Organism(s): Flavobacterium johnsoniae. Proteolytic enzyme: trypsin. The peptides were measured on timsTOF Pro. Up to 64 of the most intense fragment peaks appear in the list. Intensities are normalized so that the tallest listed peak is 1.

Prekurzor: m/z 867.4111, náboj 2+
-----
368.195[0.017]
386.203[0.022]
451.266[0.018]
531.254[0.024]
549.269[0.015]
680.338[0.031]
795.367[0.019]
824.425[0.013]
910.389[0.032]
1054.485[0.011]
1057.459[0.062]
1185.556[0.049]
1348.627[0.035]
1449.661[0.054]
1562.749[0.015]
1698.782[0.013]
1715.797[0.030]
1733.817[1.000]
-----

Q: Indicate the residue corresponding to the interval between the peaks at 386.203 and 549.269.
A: Observed 163.066, residue mass 163.063, matched to tyrosine (Y).

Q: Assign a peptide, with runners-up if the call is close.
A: GNITYKFDDNDYLR [0.99]

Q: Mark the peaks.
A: b4-H2O = 368.195; b4 = 386.203; y3 = 451.266; b5-H2O = 531.254; b5 = 549.269; y5 = 680.338; y6 = 795.367; b7 = 824.425; y7 = 910.389; b9 = 1054.485; y8 = 1057.459; y9 = 1185.556; y10 = 1348.627; y11 = 1449.661; y12 = 1562.749; parent = 1733.817

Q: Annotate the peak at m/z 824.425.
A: m/z 824.425 represents b7, namely the first 7 residues (GNITYKF), charge 1+.

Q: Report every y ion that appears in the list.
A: y3, y5, y6, y7, y8, y9, y10, y11 and y12.

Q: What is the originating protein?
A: TonB-dependent receptor (BKM63_07250, A0A1J7BVF0), residues 309 to 322 (other genes whose proteins hold it: 1).

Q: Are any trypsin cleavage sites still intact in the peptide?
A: 1 altogether: after K6.